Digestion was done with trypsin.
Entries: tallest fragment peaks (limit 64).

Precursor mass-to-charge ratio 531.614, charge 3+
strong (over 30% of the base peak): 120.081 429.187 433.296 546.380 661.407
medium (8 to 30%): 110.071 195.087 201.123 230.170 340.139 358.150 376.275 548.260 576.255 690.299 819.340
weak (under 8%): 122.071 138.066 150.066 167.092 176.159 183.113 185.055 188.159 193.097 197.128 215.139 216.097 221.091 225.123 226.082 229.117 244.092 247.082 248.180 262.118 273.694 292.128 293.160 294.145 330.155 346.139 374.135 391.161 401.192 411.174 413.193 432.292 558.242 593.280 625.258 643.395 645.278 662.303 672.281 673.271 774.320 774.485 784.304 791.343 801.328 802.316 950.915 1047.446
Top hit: HGYAFNELDLGK[+229.1629] (0.99)
Elemental formula: C70[13C]4H110N17[15N]O21
Calculated monoisotopic mass: 1591.8197 Da
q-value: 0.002
Precursor neutral mass: 1591.820 Da
Residues whose order the peaks leave open: H1-G2
Peak labels: y2+ = 433.30, y4+ = 661.41, b4+ = 429.19, y3+ = 546.38, imm. F = 120.08, imm. H = 110.07, b2+ = 195.09, b3+ = 358.15, b6+ = 690.30, b5+ = 576.26, tag ion = 230.17, y1+ = 376.28, b7+ = 819.34, int(LD-CO) = 201.12, b3-H2O+ = 340.14, a5+ = 548.26, int(NE-H2O) = 226.08, int(NE) = 244.09, int(LD) = 229.12, a7+ = 791.34, b7-NH3+ = 802.32, int(GYA) = 292.13, int(GY) = 221.09, int(FN) = 262.12, b9+ = 1047.45, y5+ = 774.49, y4-H2O+ = 643.40, b7-H2O+ = 801.33, a6+ = 662.30, b6-NH3+ = 673.27, a4+ = 401.19, a3+ = 330.16, a2+ = 167.09, b6-H2O+ = 672.28, b5-H2O+ = 558.24, int(FNE) = 391.16, int(NE-CO) = 216.10, y3++ = 273.69, int(GY-CO) = 193.10, b4-H2O+ = 411.17